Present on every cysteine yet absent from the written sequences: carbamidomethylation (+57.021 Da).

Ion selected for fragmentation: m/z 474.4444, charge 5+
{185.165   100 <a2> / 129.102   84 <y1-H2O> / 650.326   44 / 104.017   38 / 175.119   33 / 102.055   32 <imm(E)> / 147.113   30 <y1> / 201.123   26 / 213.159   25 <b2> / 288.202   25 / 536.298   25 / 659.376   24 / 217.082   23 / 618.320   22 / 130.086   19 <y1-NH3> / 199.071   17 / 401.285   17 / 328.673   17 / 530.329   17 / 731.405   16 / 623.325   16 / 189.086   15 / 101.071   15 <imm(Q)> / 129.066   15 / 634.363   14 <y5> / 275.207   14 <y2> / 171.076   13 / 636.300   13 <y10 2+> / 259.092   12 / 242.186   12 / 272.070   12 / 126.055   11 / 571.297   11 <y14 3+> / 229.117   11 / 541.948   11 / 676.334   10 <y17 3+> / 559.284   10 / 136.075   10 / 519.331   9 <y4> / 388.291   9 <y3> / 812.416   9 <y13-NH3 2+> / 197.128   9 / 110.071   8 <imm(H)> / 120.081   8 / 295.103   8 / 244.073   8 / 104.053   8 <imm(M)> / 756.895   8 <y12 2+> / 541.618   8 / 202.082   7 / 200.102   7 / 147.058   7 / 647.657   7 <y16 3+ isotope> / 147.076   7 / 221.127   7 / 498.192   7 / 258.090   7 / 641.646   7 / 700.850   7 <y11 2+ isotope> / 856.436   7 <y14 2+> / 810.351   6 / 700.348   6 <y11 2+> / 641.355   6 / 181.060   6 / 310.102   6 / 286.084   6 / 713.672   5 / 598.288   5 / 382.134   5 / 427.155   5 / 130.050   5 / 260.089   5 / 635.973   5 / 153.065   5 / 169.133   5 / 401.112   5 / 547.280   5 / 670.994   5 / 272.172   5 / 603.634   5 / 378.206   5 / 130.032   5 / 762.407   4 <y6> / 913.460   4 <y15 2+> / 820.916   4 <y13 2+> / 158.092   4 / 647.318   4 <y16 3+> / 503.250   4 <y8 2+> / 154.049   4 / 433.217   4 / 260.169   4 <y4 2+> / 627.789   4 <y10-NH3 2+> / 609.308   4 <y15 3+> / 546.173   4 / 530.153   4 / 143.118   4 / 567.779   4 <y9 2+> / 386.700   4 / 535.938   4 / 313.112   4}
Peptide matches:
1) LVESNNAQIKHENEQDMLKK - 99%
Molecular formula: C99H166N30O35S
Calculated mass: 2367.1853 Da
Mass error: +0.2 ppm
From protein: Cilia- and flagella-associated protein 53 (CFAP53, Q96M91)
Neutral mass: 2367.186 Da

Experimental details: The sample is from Homo sapiens. Recorded for this sample: material: ejaculated spermatozoa. Protease for the digest: trypsin. Which fragmentation method? HCD.